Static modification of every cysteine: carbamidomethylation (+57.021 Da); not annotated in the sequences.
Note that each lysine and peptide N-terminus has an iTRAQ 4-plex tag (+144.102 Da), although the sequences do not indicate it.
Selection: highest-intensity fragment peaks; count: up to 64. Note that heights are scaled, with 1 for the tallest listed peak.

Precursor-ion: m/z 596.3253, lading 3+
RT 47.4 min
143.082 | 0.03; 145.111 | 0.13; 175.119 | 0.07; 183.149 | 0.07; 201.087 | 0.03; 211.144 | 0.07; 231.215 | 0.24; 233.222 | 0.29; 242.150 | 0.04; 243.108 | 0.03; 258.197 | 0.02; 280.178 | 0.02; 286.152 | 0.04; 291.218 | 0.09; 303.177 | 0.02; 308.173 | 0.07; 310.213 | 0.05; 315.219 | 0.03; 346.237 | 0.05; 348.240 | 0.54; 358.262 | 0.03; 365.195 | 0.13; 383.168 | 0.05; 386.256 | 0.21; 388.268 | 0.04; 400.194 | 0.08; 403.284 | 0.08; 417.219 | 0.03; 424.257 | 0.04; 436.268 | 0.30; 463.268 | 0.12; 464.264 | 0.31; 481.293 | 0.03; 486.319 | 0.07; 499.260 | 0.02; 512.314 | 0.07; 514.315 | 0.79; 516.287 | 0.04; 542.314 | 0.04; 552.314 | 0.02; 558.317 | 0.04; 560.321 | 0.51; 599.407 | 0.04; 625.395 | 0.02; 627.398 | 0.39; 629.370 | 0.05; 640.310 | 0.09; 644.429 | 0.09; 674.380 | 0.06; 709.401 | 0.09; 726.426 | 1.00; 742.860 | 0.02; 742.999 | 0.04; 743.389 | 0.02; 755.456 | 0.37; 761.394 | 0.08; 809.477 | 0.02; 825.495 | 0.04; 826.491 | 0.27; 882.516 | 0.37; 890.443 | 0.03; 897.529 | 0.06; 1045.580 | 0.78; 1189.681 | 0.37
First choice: LGAQLQAAESNPDGK
Posterior probability: 99%
Other possibilities: nothing close
Modified residues: only the fixed ones | Precursor mass error: +4.3 ppm | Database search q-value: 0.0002 | Order not fixed by the main ion series: S10-N11
Interpreted peaks: {"tag ion": 145.111, "b1": 258.197, "y1": 291.218, "b2": 315.219, "y2": 348.240, "a3": 358.262, "b3": 386.256, "y3": 463.268, "a4": 486.319, "b4": 514.315, "y4-H2O": 542.314, "y4": 560.321, "a5": 599.407, "b5": 627.398, "y6-H2O": 743.389, "b6": 755.456, "y6": 761.394, "b7-NH3": 809.477, "b7": 826.491, "y7": 890.443, "b8": 897.529}

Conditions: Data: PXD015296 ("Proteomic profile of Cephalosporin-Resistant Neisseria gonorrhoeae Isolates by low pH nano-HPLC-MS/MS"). Taxon: Neisseria gonorrhoeae. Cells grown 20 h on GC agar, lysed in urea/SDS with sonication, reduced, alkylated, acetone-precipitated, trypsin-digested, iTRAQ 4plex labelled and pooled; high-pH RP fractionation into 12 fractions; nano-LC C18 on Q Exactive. Conditions of this sample: material: cells; medium: GC agar; time: 20 h growth; extract: whole-cell lysate, tryptic peptides; itraq channels: reference strain ATCC 49226 (114) and three cephalosporin-resistant clinical isolates (115, 116, 117). The protein sample was treated with trypsin for digestion. Instrument of acquisition: Q Exactive.